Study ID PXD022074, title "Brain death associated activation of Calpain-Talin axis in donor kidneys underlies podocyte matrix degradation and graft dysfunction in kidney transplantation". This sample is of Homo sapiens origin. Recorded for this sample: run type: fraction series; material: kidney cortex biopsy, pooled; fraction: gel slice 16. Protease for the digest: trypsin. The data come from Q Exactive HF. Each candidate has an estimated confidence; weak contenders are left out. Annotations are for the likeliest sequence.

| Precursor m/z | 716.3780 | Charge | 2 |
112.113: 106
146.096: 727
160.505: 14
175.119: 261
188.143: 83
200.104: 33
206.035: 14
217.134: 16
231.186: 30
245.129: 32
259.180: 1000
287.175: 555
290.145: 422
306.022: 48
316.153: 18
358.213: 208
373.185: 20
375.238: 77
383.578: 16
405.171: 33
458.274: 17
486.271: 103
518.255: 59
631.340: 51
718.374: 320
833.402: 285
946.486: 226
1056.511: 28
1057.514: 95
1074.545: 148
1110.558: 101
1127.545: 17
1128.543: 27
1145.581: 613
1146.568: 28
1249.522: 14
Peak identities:
y1 175.119
y2 290.145
y3 405.171
y4 518.255
y5 631.340
y6 718.374
y7 833.402
y8 946.486
y9 1074.545
y10 1145.581
b2 287.175
b3 358.213
b4 486.271
y9-NH3 1057.514
y10-NH3 1128.543
a1 112.113
a2 259.180
a4 458.274
internal-AQ 200.104
internal-LDS 316.153
Proposed sequence: (+26.02)-IFAQLDSIIDDR (confidence 75%)